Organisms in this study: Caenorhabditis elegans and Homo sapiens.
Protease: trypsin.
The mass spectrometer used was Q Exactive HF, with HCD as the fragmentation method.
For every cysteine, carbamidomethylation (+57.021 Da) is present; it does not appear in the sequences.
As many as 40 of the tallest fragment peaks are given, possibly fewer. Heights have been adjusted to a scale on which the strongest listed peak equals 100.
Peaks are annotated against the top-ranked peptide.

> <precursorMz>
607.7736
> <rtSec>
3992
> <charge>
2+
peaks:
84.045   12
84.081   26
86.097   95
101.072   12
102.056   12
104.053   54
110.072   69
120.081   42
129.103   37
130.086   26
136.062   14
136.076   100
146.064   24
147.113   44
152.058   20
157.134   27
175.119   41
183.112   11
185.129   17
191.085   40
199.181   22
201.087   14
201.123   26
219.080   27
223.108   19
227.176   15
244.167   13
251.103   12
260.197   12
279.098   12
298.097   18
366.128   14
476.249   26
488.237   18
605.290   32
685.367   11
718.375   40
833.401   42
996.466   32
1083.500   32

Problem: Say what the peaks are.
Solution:
- y1, 175.119
- y4, 476.249
- y5, 605.290
- y6, 718.375
- y7, 833.401
- y8, 996.466
- y9, 1083.500
- b2, 219.080
- a2, 191.085
- int AE, 201.087
- int SY-CO, 223.108
- int SY, 251.103
- int YD, 279.098
- int SYD, 366.128
- imm E-H2O, 84.045
- imm L/I, 86.097
- imm E, 102.056
- imm M, 104.053
- imm Y, 136.076

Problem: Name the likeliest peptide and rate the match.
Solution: MSYDLETAER (prob. 0.99)

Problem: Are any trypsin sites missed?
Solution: Zero missed sites.

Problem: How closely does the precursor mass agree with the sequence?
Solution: Calculated m/z: 607.7715; error: +3.4 ppm.

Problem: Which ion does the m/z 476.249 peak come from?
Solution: The ion y4 accounts for m/z 476.249: the last 4 residues (TAER), charge 1+.